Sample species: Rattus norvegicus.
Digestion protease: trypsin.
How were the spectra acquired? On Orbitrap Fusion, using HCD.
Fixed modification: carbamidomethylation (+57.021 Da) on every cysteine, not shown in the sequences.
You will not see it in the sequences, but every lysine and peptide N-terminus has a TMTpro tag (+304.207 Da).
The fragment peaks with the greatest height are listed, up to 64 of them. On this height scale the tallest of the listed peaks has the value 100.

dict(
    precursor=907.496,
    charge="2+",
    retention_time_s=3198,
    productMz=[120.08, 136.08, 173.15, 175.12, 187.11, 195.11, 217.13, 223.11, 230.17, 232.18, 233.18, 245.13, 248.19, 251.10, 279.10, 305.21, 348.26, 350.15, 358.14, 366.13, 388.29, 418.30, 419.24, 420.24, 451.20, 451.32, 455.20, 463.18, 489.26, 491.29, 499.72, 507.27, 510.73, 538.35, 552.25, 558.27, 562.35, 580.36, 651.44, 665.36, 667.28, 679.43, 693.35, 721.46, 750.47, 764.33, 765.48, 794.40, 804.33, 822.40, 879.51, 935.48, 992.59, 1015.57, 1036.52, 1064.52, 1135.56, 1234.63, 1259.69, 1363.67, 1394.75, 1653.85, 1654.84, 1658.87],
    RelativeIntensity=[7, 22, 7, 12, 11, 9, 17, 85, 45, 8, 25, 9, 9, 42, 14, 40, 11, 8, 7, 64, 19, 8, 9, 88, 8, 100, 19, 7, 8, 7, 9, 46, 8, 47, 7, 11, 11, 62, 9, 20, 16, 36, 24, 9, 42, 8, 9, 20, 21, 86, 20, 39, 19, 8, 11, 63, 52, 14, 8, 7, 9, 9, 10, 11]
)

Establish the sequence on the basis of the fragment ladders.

The 2+ precursor ion, m/z 907.496, has neutral mass 1812.977 Da.

From a start of water plus a proton (19.018), the y ions read from the C-terminal end:
y1 451.32: +432.30 = K(+304.21)
y2 580.36: +129.04 = E
y3 679.43: +99.07 = V
y4 750.47: +71.04 = A
y5 879.51: +129.04 = E
y6 992.59: +113.08 = L/I
y? 1394.75: +402.16 = a gap of unknown composition
Subtract the last y ion from the whole peptide (MH+): 419.23 = D with the terminal +304.21

b-ion ladder, read starting at the N-terminus, from a single proton (1.007):
b1 420.24: +419.23 = D with the terminal +304.21
b2 507.27: +87.03 = S
b3 693.35: +186.08 = W
b4 822.40: +129.05 = E
b5 935.48: +113.08 = L/I
b6 1064.52: +129.04 = E
b7 1135.56: +71.04 = A
b8 1234.63: +99.07 = V
b9 1363.67: +129.04 = E
Last b ion to whole peptide (MH+, less water): 432.30 = K(+304.21)

We match the spectrum to DSWELEAVEK, calculated mass 1812.975 Da. Caveat: nothing in these steps tells L from I.

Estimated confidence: confident
Ion assignments: [(451.32, "y1"), (580.36, "y2"), (679.43, "y3"), (750.47, "y4"), (879.51, "y5"), (992.59, "y6"), (1394.75, "y9"), (420.24, "b1"), (507.27, "b2"), (693.35, "b3"), (822.40, "b4"), (935.48, "b5"), (1064.52, "b6"), (1135.56, "b7"), (1234.63, "b8"), (1363.67, "b9"), (562.35, "y2-H2O"), (489.26, "b2-H2O"), (665.36, "a3"), (794.40, "a4"), (1036.52, "a6"), (305.21, "intact tag")]